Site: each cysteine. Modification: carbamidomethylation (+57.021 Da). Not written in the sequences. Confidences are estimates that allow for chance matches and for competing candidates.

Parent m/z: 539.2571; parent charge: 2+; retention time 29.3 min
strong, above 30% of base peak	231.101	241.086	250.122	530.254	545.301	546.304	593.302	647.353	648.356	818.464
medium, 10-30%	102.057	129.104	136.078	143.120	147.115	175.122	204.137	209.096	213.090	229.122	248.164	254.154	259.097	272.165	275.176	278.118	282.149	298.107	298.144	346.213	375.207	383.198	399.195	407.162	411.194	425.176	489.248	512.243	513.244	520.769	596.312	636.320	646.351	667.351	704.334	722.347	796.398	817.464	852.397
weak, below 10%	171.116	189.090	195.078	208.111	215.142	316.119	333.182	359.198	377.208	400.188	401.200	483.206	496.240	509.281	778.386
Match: QPDTFNAER
Match probability: 90%
Could also be: none
Formula: C45H68N14O17
Theoretical neutral mass: 1076.4887 Da
Mass error: +10.2 ppm
Intensity explained: 15%
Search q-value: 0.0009
Order taken from the database: Q1-P2, D3-T4, N6-E8
Ion assignments: 175.122: y1 | 208.111: b2-H2O | 209.096: b2-NH3 | 489.248: y4 | 530.254: parent-H2O²⁺ | 636.320: y5 | 852.397: y7

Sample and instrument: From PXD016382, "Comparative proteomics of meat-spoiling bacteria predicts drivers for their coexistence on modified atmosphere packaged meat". Conditions of this sample: material: bacterial cells; medium: meat simulation medium; time: exponential growth phase. Digestion: trypsin. Which instrument and fragmentation? Q Exactive HF-X and HCD.